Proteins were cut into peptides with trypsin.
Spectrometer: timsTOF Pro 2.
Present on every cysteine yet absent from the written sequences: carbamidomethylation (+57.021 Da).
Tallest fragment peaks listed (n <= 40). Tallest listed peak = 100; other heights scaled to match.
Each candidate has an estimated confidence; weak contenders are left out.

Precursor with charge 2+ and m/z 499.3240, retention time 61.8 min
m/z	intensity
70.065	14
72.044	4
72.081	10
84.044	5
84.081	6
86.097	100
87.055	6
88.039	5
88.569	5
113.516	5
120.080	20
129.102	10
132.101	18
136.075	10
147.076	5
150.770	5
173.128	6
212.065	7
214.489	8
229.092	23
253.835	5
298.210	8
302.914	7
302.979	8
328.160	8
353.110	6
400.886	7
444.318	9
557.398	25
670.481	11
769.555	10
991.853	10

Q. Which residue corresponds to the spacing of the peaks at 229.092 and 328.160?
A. A gap of 99.068 fits valine (V), residue mass 99.068.

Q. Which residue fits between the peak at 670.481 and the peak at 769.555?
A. The residue matching the gap of 99.074 is valine (V), residue mass 99.068.

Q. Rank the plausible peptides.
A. NNVIIALIK
ID confidence: near certain, 99%

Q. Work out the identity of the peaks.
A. 72.081 [imm. V]; 84.081 [imm. K-NH3]; 86.097 [imm. L/I]; 87.055 [a1]; 129.102 [y1-H2O]; 212.065 [b2-NH3]; 229.092 [b2]; 298.210 [int IIA]; 328.160 [b3]; 444.318 [y4]; 557.398 [y5]; 670.481 [y6]; 769.555 [y7]